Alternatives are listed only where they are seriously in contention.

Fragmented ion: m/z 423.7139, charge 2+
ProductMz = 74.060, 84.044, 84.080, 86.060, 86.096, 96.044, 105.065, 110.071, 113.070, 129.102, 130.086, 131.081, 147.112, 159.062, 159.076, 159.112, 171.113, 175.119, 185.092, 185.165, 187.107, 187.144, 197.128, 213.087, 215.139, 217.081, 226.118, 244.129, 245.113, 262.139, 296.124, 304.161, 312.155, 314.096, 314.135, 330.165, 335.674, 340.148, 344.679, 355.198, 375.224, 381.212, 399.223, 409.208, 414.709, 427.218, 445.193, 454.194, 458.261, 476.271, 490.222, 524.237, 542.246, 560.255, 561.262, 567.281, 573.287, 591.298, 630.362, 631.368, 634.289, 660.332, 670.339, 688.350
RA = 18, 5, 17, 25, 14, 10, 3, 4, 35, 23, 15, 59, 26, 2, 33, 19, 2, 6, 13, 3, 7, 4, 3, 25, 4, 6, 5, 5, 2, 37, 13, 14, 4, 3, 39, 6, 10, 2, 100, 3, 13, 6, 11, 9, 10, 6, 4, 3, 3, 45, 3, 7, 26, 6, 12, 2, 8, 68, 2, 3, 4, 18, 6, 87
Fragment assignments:
  74.060 Imm-T
  84.080 Imm-K-NH3
  86.096 Imm-L/I
  129.102 y1-H2O
  130.086 y1-NH3
  131.081 a2
  147.112 y1
  159.076 b2
  185.092 internal PD-CO
  187.144 internal TI-CO
  197.128 internal TI-H2O
  213.087 internal PD
  215.139 internal TI
  217.081 internal DT
  244.129 y2-H2O
  245.113 y2-NH3
  262.139 y2
  296.124 internal TPD-H2O
  312.155 internal DTI-H2O
  314.135 internal TPD
  330.165 internal DTI
  335.674 y6-H2O²⁺
  344.679 y6²⁺
  375.224 y3
  414.709 precursor-H2O²⁺
  427.218 internal PDTI
  445.193 internal DTID
  454.194 b5-H2O
  458.261 y4-H2O
  476.271 y4
  542.246 internal PDTID
  567.281 b6-H2O
  573.287 y5-H2O
  591.298 y5
  670.339 y6-H2O
  688.350 y6
Likeliest peptide: GTPDTIDK
Chance of being right: 0.99
Next best: none close
Elemental formula: C35H59N9O15
Intensity explained: 77%
Bonds covered: 6 of 7
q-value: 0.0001
Protein match: Domain K-type RNA binding proteins family protein (TGME49_235930, A0A125YQ54)
Protein's organism: Toxoplasma gondii
Neutral mass: 845.413 Da

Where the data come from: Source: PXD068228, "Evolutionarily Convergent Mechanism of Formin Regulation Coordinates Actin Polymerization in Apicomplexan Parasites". The sample was prepared from Toxoplasma gondii ME49. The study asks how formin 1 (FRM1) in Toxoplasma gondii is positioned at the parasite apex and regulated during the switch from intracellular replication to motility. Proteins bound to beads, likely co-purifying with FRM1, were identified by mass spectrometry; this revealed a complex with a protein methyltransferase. The sample: strain: ME49; extract: in-gel tryptic digest. The peptides result from digestion with trypsin. The instrument used was Orbitrap Eclipse.